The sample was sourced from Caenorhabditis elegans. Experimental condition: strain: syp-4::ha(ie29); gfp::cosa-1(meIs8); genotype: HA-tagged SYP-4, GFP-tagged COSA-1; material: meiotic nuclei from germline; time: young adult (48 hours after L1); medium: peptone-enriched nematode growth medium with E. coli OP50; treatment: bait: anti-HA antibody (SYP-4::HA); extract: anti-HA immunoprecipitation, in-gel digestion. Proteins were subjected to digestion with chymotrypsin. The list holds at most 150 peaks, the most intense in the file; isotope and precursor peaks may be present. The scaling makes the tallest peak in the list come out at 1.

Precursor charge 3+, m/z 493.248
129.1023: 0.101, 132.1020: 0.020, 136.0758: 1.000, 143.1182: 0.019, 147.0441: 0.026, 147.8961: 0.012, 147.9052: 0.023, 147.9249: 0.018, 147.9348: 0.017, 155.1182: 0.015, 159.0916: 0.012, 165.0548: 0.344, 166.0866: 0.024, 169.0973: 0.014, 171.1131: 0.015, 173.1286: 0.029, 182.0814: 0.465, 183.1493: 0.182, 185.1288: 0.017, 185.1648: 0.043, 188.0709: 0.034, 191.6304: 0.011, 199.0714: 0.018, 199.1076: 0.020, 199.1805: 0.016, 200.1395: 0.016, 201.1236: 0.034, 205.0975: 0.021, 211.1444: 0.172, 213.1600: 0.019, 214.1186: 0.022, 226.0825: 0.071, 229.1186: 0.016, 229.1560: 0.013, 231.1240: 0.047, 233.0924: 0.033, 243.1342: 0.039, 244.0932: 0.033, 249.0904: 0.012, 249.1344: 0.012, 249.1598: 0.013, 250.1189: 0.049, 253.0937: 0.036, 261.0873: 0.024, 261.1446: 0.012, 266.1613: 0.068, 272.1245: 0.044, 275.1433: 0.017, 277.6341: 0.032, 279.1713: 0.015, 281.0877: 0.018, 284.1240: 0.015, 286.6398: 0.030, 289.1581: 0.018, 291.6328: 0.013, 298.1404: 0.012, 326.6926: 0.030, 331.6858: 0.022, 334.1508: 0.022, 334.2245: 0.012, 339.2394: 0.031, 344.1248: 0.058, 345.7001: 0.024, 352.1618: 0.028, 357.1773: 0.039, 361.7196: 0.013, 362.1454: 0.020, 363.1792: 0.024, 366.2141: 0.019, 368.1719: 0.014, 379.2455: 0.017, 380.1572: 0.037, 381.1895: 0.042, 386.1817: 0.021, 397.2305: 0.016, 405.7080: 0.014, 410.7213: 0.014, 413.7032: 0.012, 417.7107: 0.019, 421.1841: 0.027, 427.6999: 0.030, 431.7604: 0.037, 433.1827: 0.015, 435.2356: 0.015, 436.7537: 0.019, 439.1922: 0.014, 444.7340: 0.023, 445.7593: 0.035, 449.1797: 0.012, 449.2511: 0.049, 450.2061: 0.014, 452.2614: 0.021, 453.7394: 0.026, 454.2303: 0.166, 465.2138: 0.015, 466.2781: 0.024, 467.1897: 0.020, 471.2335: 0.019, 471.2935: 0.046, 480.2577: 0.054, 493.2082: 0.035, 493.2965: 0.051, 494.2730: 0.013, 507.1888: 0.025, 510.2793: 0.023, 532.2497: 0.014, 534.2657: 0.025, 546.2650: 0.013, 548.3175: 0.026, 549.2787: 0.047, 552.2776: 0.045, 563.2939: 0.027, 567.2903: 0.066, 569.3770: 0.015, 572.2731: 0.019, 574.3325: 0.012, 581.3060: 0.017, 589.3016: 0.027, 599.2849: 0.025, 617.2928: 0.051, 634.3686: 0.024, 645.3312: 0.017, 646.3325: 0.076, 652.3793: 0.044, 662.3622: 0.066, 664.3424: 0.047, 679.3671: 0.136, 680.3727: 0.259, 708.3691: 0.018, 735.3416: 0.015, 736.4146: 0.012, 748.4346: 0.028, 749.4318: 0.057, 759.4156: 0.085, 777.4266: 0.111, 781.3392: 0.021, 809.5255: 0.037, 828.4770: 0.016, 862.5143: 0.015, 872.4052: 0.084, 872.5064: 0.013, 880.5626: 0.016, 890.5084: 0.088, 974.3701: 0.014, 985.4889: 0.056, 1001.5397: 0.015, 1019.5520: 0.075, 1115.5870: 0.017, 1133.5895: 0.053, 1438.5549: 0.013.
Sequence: KHDVSLPLENYY
Confidence: 99%
Chemical formula: C68H100N16O21 | Intensity explained: 55% | Cleavages seen: 10 of 11 | From protein: D-2-hydroxyglutarate dehydrogenase, mitochondrial (dhgd-1, G5EE46) | Protein's organism: Caenorhabditis elegans | Observed mass: 1476.722 Da | Order not fixed by the main ion series: K1-H2
Peak labels: y1 = 182.08, b2 = 266.16, b3 = 381.19, b4 = 480.26, b5 = 567.29, b6 = 680.37, b7 = 777.43, b8 = 890.51, b8++ = 445.76, b9 = 1019.55, b9++ = 510.28, b10 = 1133.59, y6-NH3 = 781.34, b2-NH3 = 249.13, b3-H2O = 363.18, b5-H2O = 549.28, b5-H2O++ = 275.14, b6-H2O = 662.36, b6-H2O++ = 331.69, b7-H2O = 759.42, b8-H2O = 872.51, b8-H2O++ = 436.75, b9-H2O = 1001.54, b10-H2O = 1115.59, a4 = 452.26, a6 = 652.38, a7 = 749.43, a8 = 862.51, int. SL-CO = 173.13, int. LP-CO = 183.15, int. SL = 201.12, int. LP = 211.14, int. EN-H2O = 226.08, int. LE = 243.13, int. EN = 244.09, int. HD = 253.09, int. HDV = 352.16, int. LEN = 357.18, int. HDVS = 439.19, int. PLEN = 454.23, int. PLENY = 617.29, imm(Y) = 136.08